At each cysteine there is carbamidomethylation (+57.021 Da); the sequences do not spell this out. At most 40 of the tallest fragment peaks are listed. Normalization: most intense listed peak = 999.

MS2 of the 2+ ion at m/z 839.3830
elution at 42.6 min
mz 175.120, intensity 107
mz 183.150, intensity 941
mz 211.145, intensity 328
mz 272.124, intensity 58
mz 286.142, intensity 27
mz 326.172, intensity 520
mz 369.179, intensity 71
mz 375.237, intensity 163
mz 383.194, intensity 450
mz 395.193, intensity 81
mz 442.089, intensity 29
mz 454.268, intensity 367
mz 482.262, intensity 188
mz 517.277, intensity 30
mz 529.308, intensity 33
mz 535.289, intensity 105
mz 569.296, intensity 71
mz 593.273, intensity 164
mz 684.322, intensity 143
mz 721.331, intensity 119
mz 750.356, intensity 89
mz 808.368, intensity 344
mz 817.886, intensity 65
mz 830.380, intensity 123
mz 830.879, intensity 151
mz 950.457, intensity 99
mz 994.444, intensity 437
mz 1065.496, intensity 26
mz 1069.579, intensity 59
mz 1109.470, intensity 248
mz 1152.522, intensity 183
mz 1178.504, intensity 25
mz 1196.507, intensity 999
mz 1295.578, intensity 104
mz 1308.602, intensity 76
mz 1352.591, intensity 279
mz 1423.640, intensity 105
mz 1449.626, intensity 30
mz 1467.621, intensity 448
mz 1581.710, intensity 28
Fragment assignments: 175.120 y1, 183.150 a2, 211.145 b2, 272.124 internal-DGV, 286.142 internal-IDG, 326.172 b3, 375.237 y3, 383.194 b4, 454.268 a5, 482.262 b5, 569.296 b6, 684.322 b7, 721.331 y6, 808.368 y7, 830.380 precursor-18^2, 830.879 precursor-18^2 isotope, 994.444 y8, 1109.470 y9, 1178.504 y10-18, 1196.507 y10, 1295.578 y11, 1352.591 y12, 1467.621 y13
Candidate: PIDGVSDWSQ[Deamidated]GCSLR, probability 0.99
Formula: C70H108N20O26S; Calculated monoisotopic mass: 1676.7464 Da; Error: +3.0 ppm; Share of listed intensity explained: 84%; Cleavages seen: 10 of 14; Protein match: TIR domain-containing adapter molecule 1 (TICAM1, Q8IUC6); Species: Homo sapiens; Neutral mass: 1676.751 Da

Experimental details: Sample species: Homo sapiens. Enzyme used for proteolysis: trypsin. Acquired with HCD fragmentation.